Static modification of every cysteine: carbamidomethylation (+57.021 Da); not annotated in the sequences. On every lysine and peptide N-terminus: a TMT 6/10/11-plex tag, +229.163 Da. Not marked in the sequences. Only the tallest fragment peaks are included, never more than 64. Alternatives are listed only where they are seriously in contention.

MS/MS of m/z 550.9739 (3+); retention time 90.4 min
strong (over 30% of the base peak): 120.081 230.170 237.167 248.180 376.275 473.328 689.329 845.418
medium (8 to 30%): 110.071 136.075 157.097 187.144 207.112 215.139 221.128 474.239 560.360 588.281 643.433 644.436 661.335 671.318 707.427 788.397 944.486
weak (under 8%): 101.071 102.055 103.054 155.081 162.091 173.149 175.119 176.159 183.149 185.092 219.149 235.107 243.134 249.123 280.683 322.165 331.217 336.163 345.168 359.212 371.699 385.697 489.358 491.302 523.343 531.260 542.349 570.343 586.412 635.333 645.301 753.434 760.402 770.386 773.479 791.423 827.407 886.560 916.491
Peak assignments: 376.275 (y1 +K); 473.328 (y2 +P); 237.167 (y2^2); 560.360 (y3 +S); 280.683 (y3^2); 707.427 (y4 +F); 359.212 (b1 +E); 474.239 (b2 +D); 531.260 (b3 +G); 588.281 (b4 +G); 689.329 (b5 +T); 788.397 (b6 +V); 845.418 (b7 +G); 944.486 (b8 +V); 542.349 (y3-H2O); 671.318 (b5-H2O); 770.386 (b6-H2O); 827.407 (b7-H2O); 331.217 (a1); 661.335 (a5); 760.402 (a6); 916.491 (a8); 157.097 (int VG); 185.092 (int SP); 207.112 (int FS-CO); 235.107 (int FS); 102.055 (immonium E); 120.081 (immonium F); 230.170 (cleaved tag)
Sequence: EDGGTVGVFSPK, probability 99%
Chemical formula: C68[13C]8H121N15[15N]2O23; Calculated monoisotopic mass: 1649.9030 Da; Precursor mass error: -1.9 ppm; Matched intensity: 74%; Protein match: Kinesin-like protein KIF1C (Kif1c, O35071); Location: 485-496; Species: Mus musculus; Residues whose order the peaks leave open: none

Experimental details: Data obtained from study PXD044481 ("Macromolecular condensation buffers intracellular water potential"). This one is from Mus musculus. Experimental condition: material: primary lung fibroblasts; tmt channels: control, hypoosmotic, hyperosmotic, low temperature, high temperature (duplicates) mixed in one run. Protein cleavage by trypsin. Precursors were fragmented using HCD; instrument: Q Exactive.